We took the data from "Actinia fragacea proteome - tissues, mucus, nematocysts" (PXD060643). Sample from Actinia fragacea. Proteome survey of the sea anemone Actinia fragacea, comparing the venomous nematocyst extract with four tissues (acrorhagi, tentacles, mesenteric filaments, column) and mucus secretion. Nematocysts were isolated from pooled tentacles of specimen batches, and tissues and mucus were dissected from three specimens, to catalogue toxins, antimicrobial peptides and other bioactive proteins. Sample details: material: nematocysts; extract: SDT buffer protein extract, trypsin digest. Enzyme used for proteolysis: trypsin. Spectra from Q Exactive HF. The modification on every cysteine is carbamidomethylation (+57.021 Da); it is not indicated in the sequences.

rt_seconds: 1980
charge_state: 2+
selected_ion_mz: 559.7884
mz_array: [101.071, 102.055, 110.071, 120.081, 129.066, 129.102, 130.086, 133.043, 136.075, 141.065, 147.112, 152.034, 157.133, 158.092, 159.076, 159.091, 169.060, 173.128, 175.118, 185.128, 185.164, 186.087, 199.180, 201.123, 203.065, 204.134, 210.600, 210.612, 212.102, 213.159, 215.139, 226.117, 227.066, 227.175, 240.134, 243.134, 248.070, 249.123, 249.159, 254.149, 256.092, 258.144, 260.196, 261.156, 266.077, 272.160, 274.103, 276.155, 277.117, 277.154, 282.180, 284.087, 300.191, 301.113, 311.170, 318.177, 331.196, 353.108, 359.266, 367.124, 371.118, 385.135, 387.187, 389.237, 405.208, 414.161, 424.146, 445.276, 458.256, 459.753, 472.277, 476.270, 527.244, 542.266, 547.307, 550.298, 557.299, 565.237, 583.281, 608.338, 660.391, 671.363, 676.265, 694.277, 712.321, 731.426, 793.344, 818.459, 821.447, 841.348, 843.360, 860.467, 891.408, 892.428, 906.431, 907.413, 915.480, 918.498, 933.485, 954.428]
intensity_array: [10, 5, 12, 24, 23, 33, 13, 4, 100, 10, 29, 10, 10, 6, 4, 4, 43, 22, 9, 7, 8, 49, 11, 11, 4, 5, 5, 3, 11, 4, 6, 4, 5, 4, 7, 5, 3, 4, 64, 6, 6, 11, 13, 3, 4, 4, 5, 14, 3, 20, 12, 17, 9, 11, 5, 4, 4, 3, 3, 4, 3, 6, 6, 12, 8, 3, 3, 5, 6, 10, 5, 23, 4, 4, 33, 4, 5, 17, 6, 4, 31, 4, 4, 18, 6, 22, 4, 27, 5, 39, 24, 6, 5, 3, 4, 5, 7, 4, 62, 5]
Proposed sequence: GQDSALASLEK (high, 99%)
Modified residues: none
Monoisotopic mass: 1117.5615 Da
Precursor mass error: +0.7 ppm
Share of listed intensity explained: 42%
Backbone bonds with an ion: 9 of 10
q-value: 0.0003
Source protein: Uncharacterized protein LOC116301202 (LOC116301202, A0A6P8IGY1)
Protein positions: 357-367
Measured neutral mass: 1117.562 Da
Residues the ladder does not order: G1-Q2
Fragment ions:
m/z 101.071: Imm-Q
m/z 102.055: Imm-E
m/z 129.102: y1-H2O
m/z 130.086: y1-NH3
m/z 147.112: y1
m/z 158.092: a2
m/z 169.060: b2-NH3
m/z 186.087: b2
m/z 254.149: int SAL-H2O
m/z 256.092: int DSA-H2O
m/z 258.144: y2-H2O
m/z 272.160: int SAL
m/z 274.103: int DSA
m/z 276.155: y2
m/z 284.087: b3-NH3
m/z 301.113: b3
m/z 371.118: b4-NH3
m/z 387.187: int DSAL
m/z 389.237: y3
m/z 458.256: y4-H2O
m/z 476.270: y4
m/z 547.307: y5
m/z 660.391: y6
m/z 712.321: b8-H2O
m/z 731.426: y7
m/z 818.459: y8
m/z 915.480: y9-H2O
m/z 933.485: y9